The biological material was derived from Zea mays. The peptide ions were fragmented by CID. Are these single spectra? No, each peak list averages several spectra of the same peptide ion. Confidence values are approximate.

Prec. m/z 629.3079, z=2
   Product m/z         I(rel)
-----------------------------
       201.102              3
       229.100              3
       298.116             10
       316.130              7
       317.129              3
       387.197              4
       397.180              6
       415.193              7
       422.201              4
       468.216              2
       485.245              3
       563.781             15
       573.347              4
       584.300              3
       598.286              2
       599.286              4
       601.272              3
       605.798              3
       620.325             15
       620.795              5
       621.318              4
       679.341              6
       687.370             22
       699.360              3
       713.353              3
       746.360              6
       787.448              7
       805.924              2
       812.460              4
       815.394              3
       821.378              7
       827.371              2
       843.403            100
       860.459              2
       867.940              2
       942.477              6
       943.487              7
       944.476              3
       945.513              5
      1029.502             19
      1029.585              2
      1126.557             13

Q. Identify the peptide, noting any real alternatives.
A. {"MPSVPFNFYR": "near certain"}

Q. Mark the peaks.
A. 485.245 -> y3; 599.286 -> y4; 746.360 -> y5; 843.403 -> y6; 422.201 -> y6++; 942.477 -> y7; 1029.502 -> y8; 1126.557 -> y9; 563.781 -> y9++; 229.100 -> b2; 316.130 -> b3; 415.193 -> b4; 468.216 -> y3-NH3; 298.116 -> b3-H2O; 397.180 -> b4-H2O; 201.102 -> a2; 387.197 -> a4; 620.795 -> parent-NH3++; 317.129 -> b3 isotope

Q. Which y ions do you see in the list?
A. y3, y4, y5, y6, y7, y8 and y9.

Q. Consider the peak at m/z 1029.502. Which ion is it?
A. Identity of m/z 1029.502: y8 - the last 8 residues (SVPFNFYR), charge 1+.

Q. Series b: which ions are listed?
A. b2, b3 and b4.